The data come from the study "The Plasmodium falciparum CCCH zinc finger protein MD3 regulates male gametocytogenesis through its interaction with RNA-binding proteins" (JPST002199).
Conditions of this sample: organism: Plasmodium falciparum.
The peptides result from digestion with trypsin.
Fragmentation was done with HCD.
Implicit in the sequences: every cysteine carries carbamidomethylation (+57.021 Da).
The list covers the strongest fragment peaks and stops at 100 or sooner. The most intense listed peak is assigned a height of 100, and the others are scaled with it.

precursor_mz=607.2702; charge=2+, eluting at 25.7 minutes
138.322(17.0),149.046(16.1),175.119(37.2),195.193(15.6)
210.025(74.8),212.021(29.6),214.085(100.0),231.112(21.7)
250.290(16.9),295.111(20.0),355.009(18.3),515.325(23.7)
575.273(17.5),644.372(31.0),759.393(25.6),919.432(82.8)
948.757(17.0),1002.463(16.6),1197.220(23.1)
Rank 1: FM[Oxidation]CDENLIR
Posterior probability: 99%
Modifications: oxidation on M2; Precursor error: -0.7 ppm; Bond coverage: 5 of 8; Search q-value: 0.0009; Residues the ladder does not order: F1-M2, N6-I8
What each peak is: {"175.119": "y1 +R", "515.325": "y4 +NLI", "644.372": "y5 +E", "759.393": "y6 +D", "919.432": "y7 +C", "295.111": "b2 +FM[Oxidation]", "1002.463": "y8-CH4SO", "231.112": "b2-CH4SO", "575.273": "precursor-CH4SO++"}